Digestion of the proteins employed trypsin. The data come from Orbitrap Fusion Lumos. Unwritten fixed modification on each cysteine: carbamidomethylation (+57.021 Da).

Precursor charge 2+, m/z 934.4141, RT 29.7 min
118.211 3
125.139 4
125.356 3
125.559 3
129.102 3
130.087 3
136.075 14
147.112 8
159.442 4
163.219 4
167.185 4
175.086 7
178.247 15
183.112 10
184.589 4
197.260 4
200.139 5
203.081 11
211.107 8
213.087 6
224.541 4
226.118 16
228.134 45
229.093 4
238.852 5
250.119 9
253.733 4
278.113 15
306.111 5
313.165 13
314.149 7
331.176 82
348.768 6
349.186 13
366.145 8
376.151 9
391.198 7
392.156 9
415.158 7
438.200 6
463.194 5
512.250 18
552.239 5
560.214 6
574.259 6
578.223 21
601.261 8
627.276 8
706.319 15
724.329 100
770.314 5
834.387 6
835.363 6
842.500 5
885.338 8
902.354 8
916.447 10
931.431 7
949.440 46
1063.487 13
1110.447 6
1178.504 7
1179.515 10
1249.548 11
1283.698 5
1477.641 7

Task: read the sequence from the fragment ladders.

Given a precursor m/z of 934.4141 and a charge of 2+, the neutral mass equals 1866.814 Da.

The y-ion series, read from the C-terminus, with a start of 19.018 (water plus a proton):
y1 147.112: +128.094 = K
y? 349.186: +202.074 = a gap, perhaps A + M, or D + S
y? 512.250: +163.064 = Y
y? 627.276: +115.026 = D
y? 724.329: +97.053 = P
y? 949.440: +225.111 = a gap, perhaps P + Q
y? 1063.487: +114.047 = N
y? 1178.504: +115.017 = D
y? 1249.548: +71.044 = A
y? 1477.641: +228.093 = a gap, perhaps D + L/I, or E + V, or M + P, or N + N
Step from the final y ion to the whole peptide (MH+): 390.18 = an unassigned stretch

In the b series, reading runs from the N-terminus and begins at a proton (1.007):
b2 228.134: +227.127 = a gap, perhaps A + R, or L/I + N, or Q + V
b3 391.198: +163.064 = Y

Sequence with mass gaps: [227.127 Da]Y[228.093 Da]ADN[225.111 Da]PDY[202.074 Da]K.

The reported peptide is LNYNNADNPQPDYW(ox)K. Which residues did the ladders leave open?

227.127: LN, 227.127 by calculation
228.093: NN, 228.086 by calculation
225.111: PQ, 225.111 by calculation
202.074: W(ox), 202.074 by calculation
Its calculated mass is 1866.817 Da, and the precursor gives 1866.814.

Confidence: high, 90%
Matched peaks: 724.329 is y5 | 331.176 is y2-H2O | 949.440 is y7 | 228.134 is b2 | 578.223 is int(PDYW(ox)) | 512.250 is y3 | 226.118 is int(PQ) | 706.319 is y5-H2O | 278.113 is int(NY) | 136.075 is Imm-Y | 1063.487 is y8 | 349.186 is y2 | 1249.548 is y10 | 1179.515 is y9 13C | 392.156 is int(NYN) | 376.151 is int(PDY) | 250.119 is int(NY-CO) | 601.261 is int(PQPDY) | 902.354 is b8-NH3 | 211.107 is b2-NH3 | 366.145 is int(YW(ox)) | 627.276 is y4 | 147.112 is y1 | 415.158 is int(NNAD) | 391.198 is b3 | 1477.641 is y12 | 931.431 is y7-H2O | 1178.504 is y9 | 213.087 is int(PD) | 835.363 is y6-NH3 | 438.200 is int(PQPD) | 200.139 is a2 | 463.194 is int(YNNA) | 229.093 is int(NN) | 129.102 is y1-H2O | 130.087 is y1-NH3